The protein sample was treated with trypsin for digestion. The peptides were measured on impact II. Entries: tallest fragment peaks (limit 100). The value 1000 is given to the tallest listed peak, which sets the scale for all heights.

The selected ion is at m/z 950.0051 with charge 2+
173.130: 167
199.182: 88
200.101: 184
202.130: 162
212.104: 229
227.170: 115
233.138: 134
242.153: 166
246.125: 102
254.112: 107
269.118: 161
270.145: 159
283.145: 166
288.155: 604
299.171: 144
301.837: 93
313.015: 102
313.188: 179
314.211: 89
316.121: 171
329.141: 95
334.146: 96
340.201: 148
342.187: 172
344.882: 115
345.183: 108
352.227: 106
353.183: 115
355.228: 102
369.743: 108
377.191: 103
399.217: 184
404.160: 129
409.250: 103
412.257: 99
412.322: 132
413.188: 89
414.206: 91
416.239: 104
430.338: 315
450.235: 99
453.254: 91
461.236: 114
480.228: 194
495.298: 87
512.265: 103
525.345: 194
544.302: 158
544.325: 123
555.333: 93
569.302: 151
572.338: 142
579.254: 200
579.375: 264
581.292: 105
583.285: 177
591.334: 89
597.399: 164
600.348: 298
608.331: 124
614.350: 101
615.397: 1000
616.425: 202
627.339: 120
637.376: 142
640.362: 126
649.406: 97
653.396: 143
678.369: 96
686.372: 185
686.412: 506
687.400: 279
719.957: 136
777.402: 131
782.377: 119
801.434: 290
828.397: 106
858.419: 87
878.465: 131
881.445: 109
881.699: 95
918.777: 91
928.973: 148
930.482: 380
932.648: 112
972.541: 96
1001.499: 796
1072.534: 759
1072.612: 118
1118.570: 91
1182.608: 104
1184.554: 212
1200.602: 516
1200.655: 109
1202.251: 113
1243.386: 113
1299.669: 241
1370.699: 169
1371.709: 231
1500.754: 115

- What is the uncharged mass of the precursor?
  1897.996 Da = 2 × (m/z − 1.00728).

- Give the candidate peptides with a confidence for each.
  {"SSILQAVQAAEDAAGQALR": 0.99}

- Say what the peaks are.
  544.33: y5
801.43: y8
930.48: y9
1001.50: y10
1072.53: y11
1200.60: y12
1299.67: y13
1370.70: y14
288.16: b3
1182.61: y12-H2O
270.15: b3-H2O
512.27: b5-NH3
200.10: int AAG
299.17: int QAV
313.19: int LQA
314.21: int SIL
412.26: int LQAV
1371.71: y14 M+1

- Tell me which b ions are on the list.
  b3.

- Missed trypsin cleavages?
  There are none.